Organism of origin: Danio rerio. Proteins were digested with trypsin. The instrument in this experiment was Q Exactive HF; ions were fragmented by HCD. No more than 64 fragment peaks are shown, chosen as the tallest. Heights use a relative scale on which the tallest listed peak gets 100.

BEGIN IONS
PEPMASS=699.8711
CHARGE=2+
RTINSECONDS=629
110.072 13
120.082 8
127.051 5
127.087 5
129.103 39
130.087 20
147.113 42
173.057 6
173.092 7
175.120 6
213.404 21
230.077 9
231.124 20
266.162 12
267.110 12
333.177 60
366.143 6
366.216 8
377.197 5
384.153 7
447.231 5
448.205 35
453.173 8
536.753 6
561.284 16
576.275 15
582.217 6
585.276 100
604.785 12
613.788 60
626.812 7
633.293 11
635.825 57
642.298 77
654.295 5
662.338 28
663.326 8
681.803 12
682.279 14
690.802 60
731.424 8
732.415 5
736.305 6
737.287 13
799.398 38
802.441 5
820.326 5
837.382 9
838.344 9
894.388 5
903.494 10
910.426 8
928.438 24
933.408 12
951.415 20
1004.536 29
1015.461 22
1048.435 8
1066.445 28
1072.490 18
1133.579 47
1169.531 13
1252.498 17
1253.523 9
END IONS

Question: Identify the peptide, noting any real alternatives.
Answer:
1. KHETTELISANR (prob. 99%)

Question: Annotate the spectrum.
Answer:
110.072	imm(H)
175.120	y1
266.162	b2
377.197	b3-H2O
447.231	y4
626.812	y11-H2O^2
635.825	y11^2
802.441	y7
903.494	y8
1004.536	y9
1133.579	y10